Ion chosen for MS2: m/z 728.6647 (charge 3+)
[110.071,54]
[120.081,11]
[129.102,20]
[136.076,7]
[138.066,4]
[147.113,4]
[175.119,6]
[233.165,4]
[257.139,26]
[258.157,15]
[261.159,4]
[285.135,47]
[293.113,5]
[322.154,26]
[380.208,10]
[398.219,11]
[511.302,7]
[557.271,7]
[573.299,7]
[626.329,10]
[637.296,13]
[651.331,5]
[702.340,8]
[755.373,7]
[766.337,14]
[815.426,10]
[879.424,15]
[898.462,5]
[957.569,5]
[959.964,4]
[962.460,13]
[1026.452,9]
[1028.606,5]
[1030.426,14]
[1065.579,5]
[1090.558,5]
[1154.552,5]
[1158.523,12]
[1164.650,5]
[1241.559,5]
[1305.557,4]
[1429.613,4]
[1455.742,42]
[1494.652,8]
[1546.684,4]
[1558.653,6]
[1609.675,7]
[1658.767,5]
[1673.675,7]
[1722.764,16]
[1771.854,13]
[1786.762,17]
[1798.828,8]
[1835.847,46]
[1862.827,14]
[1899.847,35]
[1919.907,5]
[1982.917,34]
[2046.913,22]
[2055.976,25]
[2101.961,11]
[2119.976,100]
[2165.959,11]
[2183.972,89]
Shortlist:
1. HFILDEC[Carbamidomethyl]DKM[Oxidation]LESLDM[Oxidation]R (0.99)
Modified residues: carbamidomethylation on C7, oxidation on M10 and oxidation on M16 | Monoisotopic mass: 2182.9697 Da | Error: +1.2 ppm | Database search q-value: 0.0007 | Neutral mass: 2182.972 Da | Residues whose order the peaks leave open: C7-D8, S13-D15
Fragment assignments:
175.119  y1
322.154  y2
637.296  y5
766.337  y6
879.424  y7
1026.452  y8
1154.552  y9
1429.613  y11
1558.653  y12
1673.675  y13
1786.762  y14
1899.847  y15
2046.913  y16
285.135  b2
398.219  b3
511.302  b4
626.329  b5
755.373  b6
1030.426  b8
1158.523  b9
1305.557  b10
1862.827  b15
258.157  y2-CH4SO
573.299  y5-CH4SO
702.340  y6-CH4SO
815.426  y7-CH4SO
962.460  y8-CH4SO
1090.558  y9-CH4SO
1494.652  y12-CH4SO
1609.675  y13-CH4SO
1722.764  y14-CH4SO
1835.847  y15-CH4SO
1982.917  y16-CH4SO
380.208  b3-H2O
1241.559  b10-CH4SO
1798.828  b15-CH4SO
257.139  a2
2183.972  p
233.165  int. FI-CO
261.159  int. FI
110.071  imm(H)
120.081  imm(F)

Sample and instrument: This sample is of Nicotiana benthamiana origin. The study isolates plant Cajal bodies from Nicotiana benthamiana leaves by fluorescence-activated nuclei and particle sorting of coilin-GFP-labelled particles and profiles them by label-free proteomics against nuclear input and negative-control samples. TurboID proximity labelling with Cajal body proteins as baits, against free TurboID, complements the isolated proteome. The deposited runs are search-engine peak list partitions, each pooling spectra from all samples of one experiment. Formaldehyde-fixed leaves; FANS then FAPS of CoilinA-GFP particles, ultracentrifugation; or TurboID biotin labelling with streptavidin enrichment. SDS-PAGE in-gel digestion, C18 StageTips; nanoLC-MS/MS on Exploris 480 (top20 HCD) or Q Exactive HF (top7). Recorded for this sample: material: leaf nuclear fractions and isolated Cajal bodies; extract: fluorescence-activated sorted nuclei and particles, crosslink reversed; method: label-free, Orbitrap Exploris 480, top20 HCD; pooled peak list. Proteolysis was carried out with trypsin. Charge deconvolution was applied to those fragments whose charge was readable.